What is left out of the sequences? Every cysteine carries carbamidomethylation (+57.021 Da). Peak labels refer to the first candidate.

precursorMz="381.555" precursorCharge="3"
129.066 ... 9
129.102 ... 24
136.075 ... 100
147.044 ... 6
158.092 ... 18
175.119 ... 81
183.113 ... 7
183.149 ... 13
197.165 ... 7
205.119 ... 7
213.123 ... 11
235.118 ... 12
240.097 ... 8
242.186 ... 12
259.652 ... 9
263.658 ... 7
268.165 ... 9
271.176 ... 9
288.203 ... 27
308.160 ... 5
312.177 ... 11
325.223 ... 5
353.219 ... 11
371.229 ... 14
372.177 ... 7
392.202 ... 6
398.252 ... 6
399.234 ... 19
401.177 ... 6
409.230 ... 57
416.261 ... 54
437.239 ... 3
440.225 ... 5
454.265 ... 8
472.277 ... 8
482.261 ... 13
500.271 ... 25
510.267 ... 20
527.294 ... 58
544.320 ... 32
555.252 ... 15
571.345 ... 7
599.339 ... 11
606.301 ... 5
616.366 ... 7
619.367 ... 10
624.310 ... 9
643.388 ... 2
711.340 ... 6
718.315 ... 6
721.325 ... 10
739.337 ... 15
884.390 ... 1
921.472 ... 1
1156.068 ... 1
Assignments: {"158.092": "y_1-17", "175.119": "y_1", "242.186": "b_2", "271.176": "y_2-17", "288.203": "y_2", "353.219": "b_3-18", "371.229": "b_3", "372.177": "int. LEE", "398.252": "y_3-18", "399.234": "y_3-17", "416.261": "y_3", "472.277": "a_4", "482.261": "b_4-18", "500.271": "b_4", "527.294": "y_4-17", "544.320": "y_4", "571.345": "a_5", "599.339": "b_5", "643.388": "y_5"}
Call: KLEEVQQLR
Posterior probability: 0.99
Next best: none
Calculated monoisotopic mass: 1141.6455 Da | Explained intensity: 48% | Observed mass: 1141.643 Da | Residues the ladder does not order: K1-L2

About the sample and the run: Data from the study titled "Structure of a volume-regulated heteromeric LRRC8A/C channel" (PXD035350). Species in the dataset: Homo sapiens and Mus musculus. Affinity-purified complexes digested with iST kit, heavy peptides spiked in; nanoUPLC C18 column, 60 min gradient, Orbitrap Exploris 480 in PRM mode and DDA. Protein cleavage by trypsin. The data come from Orbitrap Exploris 480.